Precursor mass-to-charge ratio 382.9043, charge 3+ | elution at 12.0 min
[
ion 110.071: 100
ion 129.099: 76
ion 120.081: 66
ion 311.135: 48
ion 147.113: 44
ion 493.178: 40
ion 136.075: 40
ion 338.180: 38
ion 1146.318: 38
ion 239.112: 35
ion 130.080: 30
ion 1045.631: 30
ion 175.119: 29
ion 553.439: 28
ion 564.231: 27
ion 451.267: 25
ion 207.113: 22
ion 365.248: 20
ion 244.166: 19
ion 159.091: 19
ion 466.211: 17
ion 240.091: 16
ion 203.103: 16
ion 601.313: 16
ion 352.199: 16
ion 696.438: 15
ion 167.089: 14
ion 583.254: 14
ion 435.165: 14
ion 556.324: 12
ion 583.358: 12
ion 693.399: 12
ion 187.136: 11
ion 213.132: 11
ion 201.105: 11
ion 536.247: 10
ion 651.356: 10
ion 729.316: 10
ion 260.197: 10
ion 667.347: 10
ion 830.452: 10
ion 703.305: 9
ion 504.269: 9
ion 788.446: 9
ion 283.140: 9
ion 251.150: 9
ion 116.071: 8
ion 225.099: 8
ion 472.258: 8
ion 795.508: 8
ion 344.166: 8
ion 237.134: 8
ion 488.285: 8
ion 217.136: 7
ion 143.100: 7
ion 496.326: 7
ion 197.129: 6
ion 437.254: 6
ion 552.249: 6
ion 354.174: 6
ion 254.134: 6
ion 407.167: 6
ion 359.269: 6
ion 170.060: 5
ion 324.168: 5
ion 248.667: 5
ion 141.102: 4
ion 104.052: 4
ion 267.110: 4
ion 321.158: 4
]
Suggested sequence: THIVLSHVLK
How sure: high, 99%
Elemental formula: C53H91N15O13
Calculated monoisotopic mass: 1145.6921 Da
Precursor mass error: -0.9 ppm
Cleavages seen: 8 of 9
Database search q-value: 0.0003
Residues whose order the peaks leave open: T1-H2
Fragment ions: 110.071 immonium H | 147.113 y_1 | 217.136 b_4-H2O²⁺ | 239.112 b_2 | 248.667 y_4²⁺ | 260.197 y_2 | 324.168 int. SHV | 352.199 b_3 | 359.269 y_3 | 437.254 int. VLSH | 451.267 b_4 | 496.326 y_4 | 583.358 y_5 | 696.438 y_6 | 788.446 b_7 | 795.508 y_7

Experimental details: Protein digestion was performed with trypsin.